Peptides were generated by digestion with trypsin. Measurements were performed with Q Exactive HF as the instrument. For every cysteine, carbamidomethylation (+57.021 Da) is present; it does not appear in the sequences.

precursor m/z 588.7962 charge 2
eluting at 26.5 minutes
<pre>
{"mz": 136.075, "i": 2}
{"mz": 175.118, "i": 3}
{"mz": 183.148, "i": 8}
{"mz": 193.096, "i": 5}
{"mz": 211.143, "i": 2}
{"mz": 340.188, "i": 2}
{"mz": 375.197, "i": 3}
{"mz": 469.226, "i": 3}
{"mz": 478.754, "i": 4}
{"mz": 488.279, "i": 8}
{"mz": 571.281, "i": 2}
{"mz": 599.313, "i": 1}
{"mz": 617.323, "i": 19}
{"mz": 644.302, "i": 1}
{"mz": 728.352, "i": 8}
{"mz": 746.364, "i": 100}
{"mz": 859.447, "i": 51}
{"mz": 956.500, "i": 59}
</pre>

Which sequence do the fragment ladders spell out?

The precursor sits at m/z 588.7962 with charge 2+, so the neutral mass is 1175.578 Da.

y ladder, read from the C-terminal end, beginning with water plus a proton (19.018):
y1 175.118: +156.100 = R
y3 375.197: +200.079 = possibly A + E (order not shown)
y4 488.279: +113.082 = L/I
y5 617.323: +129.044 = E
y6 746.364: +129.041 = E
y7 859.447: +113.083 = L/I
y8 956.500: +97.053 = P
Subtracting the last y ion from MH+: 220.09 = possibly G + Y (order not shown)

What the steps support is <gap 220.09>PLEEL<gap 200.079>R; they leave the rest open. Any L could be I.

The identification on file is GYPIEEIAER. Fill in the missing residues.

Gap 220.09 -> GY (220.085)
Gap 200.079 -> AE (200.080)
Calculated mass 1175.582 Da; observed 1175.578 Da.

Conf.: almost certain
Labelled peaks: 746.364 is y6+, 956.500 is y8+, 859.447 is y7+, 617.323 is y5+, 488.279 is y4+, 183.148 is PI-CO internal, 728.352 is y6-H2O+, 193.096 is a2+, 478.754 is y8++, 375.197 is y3+, 469.226 is PIEE internal, 175.118 is y1+, 211.143 is PI internal, 136.075 is Y immonium, 340.188 is PIE internal, 599.313 is y5-H2O+